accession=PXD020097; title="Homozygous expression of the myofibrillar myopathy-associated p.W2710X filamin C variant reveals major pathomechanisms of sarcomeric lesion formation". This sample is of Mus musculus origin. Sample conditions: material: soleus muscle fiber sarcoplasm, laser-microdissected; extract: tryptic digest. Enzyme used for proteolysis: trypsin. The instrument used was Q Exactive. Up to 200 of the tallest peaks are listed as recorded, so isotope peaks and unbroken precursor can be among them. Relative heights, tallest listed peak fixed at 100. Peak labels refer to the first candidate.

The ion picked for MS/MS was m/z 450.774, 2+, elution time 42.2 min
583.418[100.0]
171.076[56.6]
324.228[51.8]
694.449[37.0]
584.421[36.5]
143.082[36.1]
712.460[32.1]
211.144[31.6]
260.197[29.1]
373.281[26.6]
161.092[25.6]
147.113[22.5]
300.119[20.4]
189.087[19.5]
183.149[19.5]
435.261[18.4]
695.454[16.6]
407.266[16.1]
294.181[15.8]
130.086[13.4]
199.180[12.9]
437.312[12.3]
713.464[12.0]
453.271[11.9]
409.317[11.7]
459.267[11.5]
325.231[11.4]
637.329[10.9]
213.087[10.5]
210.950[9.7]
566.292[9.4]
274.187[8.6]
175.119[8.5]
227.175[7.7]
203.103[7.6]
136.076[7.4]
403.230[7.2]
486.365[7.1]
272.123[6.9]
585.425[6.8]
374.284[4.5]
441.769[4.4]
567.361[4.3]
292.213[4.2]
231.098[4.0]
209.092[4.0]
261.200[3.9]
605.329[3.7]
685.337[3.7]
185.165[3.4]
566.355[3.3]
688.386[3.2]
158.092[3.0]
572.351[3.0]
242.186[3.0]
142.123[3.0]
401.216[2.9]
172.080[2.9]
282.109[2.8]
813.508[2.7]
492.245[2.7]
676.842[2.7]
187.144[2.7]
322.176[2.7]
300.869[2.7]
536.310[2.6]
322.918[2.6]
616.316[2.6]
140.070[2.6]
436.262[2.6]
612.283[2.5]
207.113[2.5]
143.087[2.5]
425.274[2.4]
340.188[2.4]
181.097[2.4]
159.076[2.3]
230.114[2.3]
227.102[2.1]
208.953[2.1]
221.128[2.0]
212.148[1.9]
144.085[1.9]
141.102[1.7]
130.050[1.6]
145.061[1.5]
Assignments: y1 147.113, y2 260.197, y3 373.281, y4 486.365, y5 583.418, y5++ 292.213, y6 712.460, y7 813.508, b2 189.087, y1-NH3 130.086, y2-H2O 242.186, y6-H2O 694.449, b2-H2O 171.076, b3-H2O 300.119, a2 161.092, precursor-H2O++ 441.769, PI-CO internal 183.149, IL-CO internal 199.180, TE-CO internal 203.103, EP-H2O internal 209.092, PI internal 211.144, TE-H2O internal 213.087, EP internal 227.102, IL internal 227.175, TE internal 231.098, EPI-H2O internal 322.176, PIL internal 324.228, EPI internal 340.188, PILI internal 437.312, EPIL internal 453.271, b2-H2O iso1 172.080, PI internal iso1 212.148, y2 iso1 261.200, PIL internal iso1 325.231, y3 iso1 374.284, y5 iso1 584.421, y5 iso2 585.425, y6-H2O iso1 695.454, y6 iso1 713.464
Leading candidate: STEPILIK
P(correct): 99%
Competing matches: none in contention
Modified residues: none
Monoisotopic mass: 899.5328 Da
Backbone bonds with an ion: 7 of 7
Protein match: Titin (Ttn, A2ASS6)
Position in protein: 15760-15767
Neutral mass: 899.533 Da
Residues the ladder does not order: none